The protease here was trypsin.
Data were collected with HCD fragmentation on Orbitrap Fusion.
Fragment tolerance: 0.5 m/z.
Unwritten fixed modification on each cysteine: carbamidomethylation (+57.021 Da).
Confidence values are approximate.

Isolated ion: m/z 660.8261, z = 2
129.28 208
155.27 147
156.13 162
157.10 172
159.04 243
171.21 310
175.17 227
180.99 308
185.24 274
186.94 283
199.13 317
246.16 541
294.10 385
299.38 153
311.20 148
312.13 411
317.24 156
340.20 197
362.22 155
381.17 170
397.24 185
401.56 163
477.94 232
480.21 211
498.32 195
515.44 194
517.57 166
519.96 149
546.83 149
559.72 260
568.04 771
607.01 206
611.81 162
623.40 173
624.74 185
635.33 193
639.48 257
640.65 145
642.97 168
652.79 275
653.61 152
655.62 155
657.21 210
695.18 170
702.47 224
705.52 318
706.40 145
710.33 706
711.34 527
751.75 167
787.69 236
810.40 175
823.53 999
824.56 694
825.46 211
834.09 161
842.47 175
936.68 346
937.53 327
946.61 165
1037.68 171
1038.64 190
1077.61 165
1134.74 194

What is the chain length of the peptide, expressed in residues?
12 residues in total.

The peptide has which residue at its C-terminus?
R, arginine.

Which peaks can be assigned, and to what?
175.17 is y1 +R; 246.16 is y2 +A; 623.40 is y5 +FDD; 710.33 is y6 +S; 823.53 is y7 +L; 936.68 is y8 +L; 1037.68 is y9 +T; 1134.74 is y10 +P; 568.04 is y10^2; 186.94 is b2 +GE; 498.32 is b5 +PTL; 157.10 is y1-H2O; 480.21 is b5-H2O; 159.04 is a2

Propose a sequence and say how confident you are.
GEPTLLSFDDAR
Posterior probability: 0.99

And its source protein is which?
M3 family metallopeptidase (KEC54_01980, A0AAX3WI50), residues 472 to 483; number of other genes with the same peptide: 1.

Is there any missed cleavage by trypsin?
No missed sites.

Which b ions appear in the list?
b2 and b5.

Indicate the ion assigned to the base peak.
The m/z 823.53 peak is y7, meaning the last 7 residues (LSFDDAR), charge 1+.